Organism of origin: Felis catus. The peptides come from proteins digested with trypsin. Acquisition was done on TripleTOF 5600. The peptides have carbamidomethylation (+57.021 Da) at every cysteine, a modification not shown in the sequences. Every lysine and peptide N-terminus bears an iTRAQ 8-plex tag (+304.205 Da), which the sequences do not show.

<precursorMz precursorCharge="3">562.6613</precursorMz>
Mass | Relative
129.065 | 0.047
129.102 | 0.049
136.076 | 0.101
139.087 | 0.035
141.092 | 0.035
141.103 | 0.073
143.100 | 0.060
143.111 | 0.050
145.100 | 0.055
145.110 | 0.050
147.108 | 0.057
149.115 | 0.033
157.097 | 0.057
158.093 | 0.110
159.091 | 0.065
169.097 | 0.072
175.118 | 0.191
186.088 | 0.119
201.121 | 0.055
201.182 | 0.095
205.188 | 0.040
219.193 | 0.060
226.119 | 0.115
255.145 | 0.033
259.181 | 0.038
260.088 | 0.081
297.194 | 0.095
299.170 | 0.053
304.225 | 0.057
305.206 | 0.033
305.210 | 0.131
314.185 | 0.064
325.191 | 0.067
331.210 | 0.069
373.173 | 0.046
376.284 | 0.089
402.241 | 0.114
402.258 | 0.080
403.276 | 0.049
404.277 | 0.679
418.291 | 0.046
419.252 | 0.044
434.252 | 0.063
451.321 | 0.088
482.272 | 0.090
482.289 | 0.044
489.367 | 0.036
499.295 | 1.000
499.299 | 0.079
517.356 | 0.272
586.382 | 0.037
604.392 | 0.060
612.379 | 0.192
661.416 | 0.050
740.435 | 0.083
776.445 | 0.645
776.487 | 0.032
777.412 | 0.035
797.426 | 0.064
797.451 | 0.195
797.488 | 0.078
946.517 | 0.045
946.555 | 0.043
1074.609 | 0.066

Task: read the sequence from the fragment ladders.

The 3+ precursor at m/z 562.6613 corresponds to a neutral mass of 1684.962 Da.

y ladder, read from the C-terminal end, beginning with water plus a proton (19.018):
y1 175.118: +156.100 = R
y(n) 331.210: +156.092 = possibly R, or G + V
y(n) 402.241: +71.031 = A
y(n) 499.299: +97.058 = P
y(n) 612.379: +113.080 = L/I
y(n) 740.435: +128.056 = Q
y(n) 797.451: +57.016 = G
Gap from the last y ion to MH+: 888.52 = residues not identified by this step

The b-ion series, read from the N-terminus, with a start of 1.007 (one proton):
b1 404.277: +403.270 = V with the terminal +304.21
b2 517.356: +113.079 = L/I
b3 604.392: +87.036 = S
b4 661.416: +57.024 = G
b5 776.445: +115.029 = D
b7 946.555: +170.110 = possibly A + V, or G + L/I
b8 1074.609: +128.054 = Q

b 776.445 plus y 797.451 differs from the neutral mass plus two protons by 113.08 = L/I

Result: VLSGDLGQLPA[156.092 Da]R, incomplete where a mass is shown. Read L as L or I.

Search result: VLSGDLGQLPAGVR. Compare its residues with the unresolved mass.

Gap 156.092 -> GV (156.090)
Total: 1684.978 Da calculated, 1684.962 Da from the precursor.

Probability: 0.99
Matched peaks:
m/z 129.065: int. AG
m/z 129.102: int. GV-CO
m/z 141.103: int. PA-CO
m/z 157.097: int. GV
m/z 158.093: y(1)-NH3
m/z 169.097: int. PA
m/z 175.118: y(1)
m/z 186.088: int. GQ
m/z 201.121: int. LS
m/z 226.119: int. PAG
m/z 260.088: int. SGD
m/z 299.170: int. LGQ
m/z 305.210: cleaved tag
m/z 314.185: y(3)-NH3
m/z 331.210: y(3)
m/z 376.284: a(1)
m/z 402.241: y(4)
m/z 404.277: b(1)
m/z 482.272: y(5)-NH3
m/z 489.367: a(2)
m/z 499.299: y(5)
m/z 517.356: b(2)
m/z 586.382: b(3)-H2O
m/z 604.392: b(3)
m/z 612.379: y(6)
m/z 661.416: b(4)
m/z 740.435: y(7)
m/z 776.445: b(5)
m/z 797.451: y(8)
m/z 946.555: b(7)
m/z 1074.609: b(8)